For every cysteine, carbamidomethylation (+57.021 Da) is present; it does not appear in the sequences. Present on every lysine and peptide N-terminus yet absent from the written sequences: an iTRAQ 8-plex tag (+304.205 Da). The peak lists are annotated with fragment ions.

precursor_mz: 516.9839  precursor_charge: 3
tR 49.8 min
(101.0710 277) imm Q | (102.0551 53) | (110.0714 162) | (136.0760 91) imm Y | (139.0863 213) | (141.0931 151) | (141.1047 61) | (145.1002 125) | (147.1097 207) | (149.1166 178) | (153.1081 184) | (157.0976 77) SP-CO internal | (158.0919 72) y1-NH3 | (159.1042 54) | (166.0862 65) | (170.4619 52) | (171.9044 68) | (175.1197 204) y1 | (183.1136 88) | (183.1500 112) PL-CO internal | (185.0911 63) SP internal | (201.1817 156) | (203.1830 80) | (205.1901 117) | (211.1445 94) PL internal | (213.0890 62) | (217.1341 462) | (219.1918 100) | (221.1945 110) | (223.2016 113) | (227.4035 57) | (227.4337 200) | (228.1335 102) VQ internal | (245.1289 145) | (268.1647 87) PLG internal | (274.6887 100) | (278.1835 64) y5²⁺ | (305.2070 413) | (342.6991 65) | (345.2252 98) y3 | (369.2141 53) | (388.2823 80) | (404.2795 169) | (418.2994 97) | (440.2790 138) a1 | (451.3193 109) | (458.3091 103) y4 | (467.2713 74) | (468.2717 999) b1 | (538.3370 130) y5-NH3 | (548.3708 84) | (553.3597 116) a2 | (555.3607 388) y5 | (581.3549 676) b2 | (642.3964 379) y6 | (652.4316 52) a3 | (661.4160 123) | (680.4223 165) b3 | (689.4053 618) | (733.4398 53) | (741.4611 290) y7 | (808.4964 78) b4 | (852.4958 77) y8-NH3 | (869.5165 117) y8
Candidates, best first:
- YIVQVSPLGIR 0.99
Modifications: only the fixed ones | Elemental formula: C65[13C]7H121N18[15N]O18 | Precursor mass error: -2.8 ppm | Share of listed intensity explained: 49% | Bonds covered: 9 of 10 | Protein match: Cleavage and polyadenylation specificity factor subunit 1 (CPSF1, A0A452EST8) | Protein positions: 618-628 | Neutral mass: 1547.930 Da

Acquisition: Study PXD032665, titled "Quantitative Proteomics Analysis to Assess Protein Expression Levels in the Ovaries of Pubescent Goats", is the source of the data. This sample is of Capra hircus origin. Experimental condition: strain: Anhui white goat; material: ovary; itraq mix: prepubertal and pubertal ovaries. Peptides were generated by digestion with trypsin. Analysis was carried out on Q Exactive HF.